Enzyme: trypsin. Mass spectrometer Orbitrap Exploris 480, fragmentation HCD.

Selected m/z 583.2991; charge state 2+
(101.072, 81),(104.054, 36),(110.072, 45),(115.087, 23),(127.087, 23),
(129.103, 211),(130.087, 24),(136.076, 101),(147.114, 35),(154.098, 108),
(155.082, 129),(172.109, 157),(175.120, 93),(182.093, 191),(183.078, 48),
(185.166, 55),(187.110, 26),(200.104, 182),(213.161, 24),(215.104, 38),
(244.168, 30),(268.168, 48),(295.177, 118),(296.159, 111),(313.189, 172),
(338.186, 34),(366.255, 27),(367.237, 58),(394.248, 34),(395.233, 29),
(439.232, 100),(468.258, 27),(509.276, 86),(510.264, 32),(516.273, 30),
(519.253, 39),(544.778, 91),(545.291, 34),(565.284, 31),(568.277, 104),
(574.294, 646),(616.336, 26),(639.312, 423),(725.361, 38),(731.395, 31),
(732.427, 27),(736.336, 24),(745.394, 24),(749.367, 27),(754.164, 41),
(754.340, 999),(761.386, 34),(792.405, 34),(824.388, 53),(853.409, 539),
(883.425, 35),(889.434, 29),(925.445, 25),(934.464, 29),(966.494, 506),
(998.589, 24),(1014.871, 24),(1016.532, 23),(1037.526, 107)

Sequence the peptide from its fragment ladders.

The precursor is at m/z 583.2991, its charge is 2+, and its neutral mass is 1164.584 Da.

With water plus a proton (19.018) as the starting point, the y ladder from the C-terminus reads:
y1 175.120: +156.102 = R
y2 338.186: +163.066 = Y
y3 439.232: +101.046 = T
y4 568.277: +129.045 = E
y5 639.312: +71.035 = A
y6 754.340: +115.028 = D
y7 853.409: +99.069 = V
y8 966.494: +113.085 = L/I
y9 1037.526: +71.032 = A
Between the last y ion and the whole peptide (MH+): 128.06 = Q

b fragments, read from the N-terminus, starting with one proton (1.007):
b2 200.104: +199.097 = perhaps A + Q (order unknown)
b3 313.189: +113.085 = L/I

QALVDAETYR is the matched peptide, and its calculated mass is 1164.578 Da. The mass differences alone cannot distinguish L from I.

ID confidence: 0.99
Marked peaks:
175.120 → y1
338.186 → y2
439.232 → y3
568.277 → y4
639.312 → y5
754.340 → y6
853.409 → y7
966.494 → y8
1037.526 → y9
200.104 → b2
313.189 → b3
736.336 → y6-H2O
182.093 → b2-H2O
183.078 → b2-NH3
295.177 → b3-H2O
296.159 → b3-NH3
394.248 → b4-H2O
395.233 → b4-NH3
509.276 → b5-H2O
101.072 → a1
172.109 → a2
574.294 → parent-H2O++
185.166 → internal LV-CO
187.110 → internal VD-CO
213.161 → internal LV
215.104 → internal VD
136.076 → imm Y